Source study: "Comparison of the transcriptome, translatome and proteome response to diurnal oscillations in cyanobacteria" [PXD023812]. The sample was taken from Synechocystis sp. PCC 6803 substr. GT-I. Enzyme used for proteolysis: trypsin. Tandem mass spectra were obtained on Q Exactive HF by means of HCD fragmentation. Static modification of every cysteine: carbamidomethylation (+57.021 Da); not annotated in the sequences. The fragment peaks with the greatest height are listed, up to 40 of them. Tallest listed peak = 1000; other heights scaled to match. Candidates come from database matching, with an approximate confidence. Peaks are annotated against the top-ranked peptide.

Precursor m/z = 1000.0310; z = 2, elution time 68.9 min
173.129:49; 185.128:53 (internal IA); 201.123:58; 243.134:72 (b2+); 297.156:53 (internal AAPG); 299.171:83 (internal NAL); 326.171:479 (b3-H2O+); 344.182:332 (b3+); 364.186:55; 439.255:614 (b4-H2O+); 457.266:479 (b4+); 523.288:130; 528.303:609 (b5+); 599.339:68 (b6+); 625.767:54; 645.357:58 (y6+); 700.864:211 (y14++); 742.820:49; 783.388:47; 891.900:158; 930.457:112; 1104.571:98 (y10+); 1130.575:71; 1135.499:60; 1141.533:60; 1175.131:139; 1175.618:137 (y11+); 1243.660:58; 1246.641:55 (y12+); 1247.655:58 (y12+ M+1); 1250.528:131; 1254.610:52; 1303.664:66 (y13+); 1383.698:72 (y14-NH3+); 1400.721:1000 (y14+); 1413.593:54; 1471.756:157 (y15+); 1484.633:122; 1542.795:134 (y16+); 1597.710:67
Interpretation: (+27.99)-TLTIAAPGAASMQLAENALK, probability 0.70; or T(+27.99)LTIAAPGAASMQLAENALK, probability 0.15
The fragments leave the site open.
Taxon: Synechocystis sp.